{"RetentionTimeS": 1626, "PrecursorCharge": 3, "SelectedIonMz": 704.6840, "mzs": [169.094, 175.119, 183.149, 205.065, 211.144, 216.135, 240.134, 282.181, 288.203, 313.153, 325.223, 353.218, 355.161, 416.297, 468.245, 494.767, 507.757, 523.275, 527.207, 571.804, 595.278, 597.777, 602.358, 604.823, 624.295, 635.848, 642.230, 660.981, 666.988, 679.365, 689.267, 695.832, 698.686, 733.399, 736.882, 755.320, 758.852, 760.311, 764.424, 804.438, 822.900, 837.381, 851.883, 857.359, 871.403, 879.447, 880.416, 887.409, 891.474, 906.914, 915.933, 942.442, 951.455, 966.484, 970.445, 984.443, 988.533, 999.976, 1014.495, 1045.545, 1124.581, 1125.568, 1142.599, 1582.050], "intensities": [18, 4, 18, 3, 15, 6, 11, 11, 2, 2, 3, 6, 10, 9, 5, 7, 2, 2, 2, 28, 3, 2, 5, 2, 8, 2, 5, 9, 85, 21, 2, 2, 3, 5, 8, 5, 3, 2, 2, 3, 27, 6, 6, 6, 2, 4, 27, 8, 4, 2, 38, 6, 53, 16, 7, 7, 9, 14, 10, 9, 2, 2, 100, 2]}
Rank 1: LPAADGDDSKPGPSAMGELRK
Confidence: very strong
Other contenders: none in contention
Modifications: none; Molecular formula: C88H146N26O32S; Error: -0.7 ppm; Cleavages seen: 16 of 20; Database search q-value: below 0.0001; Protein: Orotate phosphoribosyltransferase (SMACR_01699, A0A8S9A5H5); Residues: 171-191; Protein's organism: Sordaria macrospora; Measured neutral mass: 2111.030 Da
Peak assignments:
- a2, 183.149
- b2, 211.144
- int. SK, 216.135
- int. PAA, 240.134
- b3, 282.181
- int. GPSA, 313.153
- a4, 325.223
- b4, 353.218
- int. PAAD, 355.161
- y3, 416.297
- b5, 468.245
- y9++, 494.767
- y10++, 523.275
- int. PAADGD, 527.207
- y11++, 571.804
- y5, 602.358
- y12++, 635.848
- y20+++, 666.988
- y13++, 679.365
- precursor-H2O+++, 698.686
- y6, 733.399
- y14++, 736.882
- b8, 755.320
- y7, 804.438
- y16++, 822.900
- y17-H2O++, 871.403
- y17++, 880.416
- y8, 891.474
- y18++, 915.933
- y19-H2O++, 942.442
- y19++, 951.455
- b10, 970.445
- y9, 988.533
- y20++, 999.976
- y10, 1045.545
- y11-H2O, 1124.581
- y11-NH3, 1125.568
- y11, 1142.599

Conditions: The sample was obtained from Sordaria macrospora. Sample conditions: strain: R19027 (wild type); genotype: wild type; genome: PRJNA391581; material: mycelium; time: 7 days; medium: BMM liquid medium; method: trypsin digestion, pH 8. The digesting enzyme was trypsin.